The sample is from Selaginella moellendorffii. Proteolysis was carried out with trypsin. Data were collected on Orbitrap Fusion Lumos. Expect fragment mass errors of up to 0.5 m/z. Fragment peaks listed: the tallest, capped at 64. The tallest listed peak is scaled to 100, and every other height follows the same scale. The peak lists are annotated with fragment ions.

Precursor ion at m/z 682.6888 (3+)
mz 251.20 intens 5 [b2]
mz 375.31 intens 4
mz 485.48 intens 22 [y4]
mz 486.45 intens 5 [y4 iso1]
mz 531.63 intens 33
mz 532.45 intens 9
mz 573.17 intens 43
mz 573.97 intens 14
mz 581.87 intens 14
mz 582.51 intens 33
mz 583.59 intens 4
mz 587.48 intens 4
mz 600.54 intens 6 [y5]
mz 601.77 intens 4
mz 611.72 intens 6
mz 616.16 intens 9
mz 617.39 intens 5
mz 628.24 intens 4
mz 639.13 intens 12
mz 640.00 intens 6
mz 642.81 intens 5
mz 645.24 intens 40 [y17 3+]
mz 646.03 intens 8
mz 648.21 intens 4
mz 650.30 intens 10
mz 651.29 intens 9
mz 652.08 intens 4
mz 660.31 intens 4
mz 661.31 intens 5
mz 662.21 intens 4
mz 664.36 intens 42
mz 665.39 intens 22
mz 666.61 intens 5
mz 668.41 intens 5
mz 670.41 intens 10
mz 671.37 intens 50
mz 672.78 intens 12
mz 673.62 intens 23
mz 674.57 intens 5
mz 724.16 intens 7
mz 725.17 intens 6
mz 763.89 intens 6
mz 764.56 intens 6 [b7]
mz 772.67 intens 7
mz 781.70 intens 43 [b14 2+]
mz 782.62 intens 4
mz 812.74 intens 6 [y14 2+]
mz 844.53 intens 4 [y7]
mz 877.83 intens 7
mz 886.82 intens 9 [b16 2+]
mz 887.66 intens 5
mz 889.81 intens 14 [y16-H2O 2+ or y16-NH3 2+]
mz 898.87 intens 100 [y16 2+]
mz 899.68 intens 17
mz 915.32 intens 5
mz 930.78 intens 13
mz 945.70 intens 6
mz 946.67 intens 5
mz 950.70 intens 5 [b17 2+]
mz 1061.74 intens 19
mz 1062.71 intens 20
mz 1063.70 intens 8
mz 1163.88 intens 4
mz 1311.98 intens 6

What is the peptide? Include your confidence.
IHGDIEVISHTEDDPLKK
Chance of being right: 99%

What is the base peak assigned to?
Ion: y16 2+. m/z: 898.87. Corresponds to the last 16 residues (GDIEVISHTEDDPLKK), charge 2+.

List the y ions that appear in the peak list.
y4, y5, y7, y14, y16 and y17.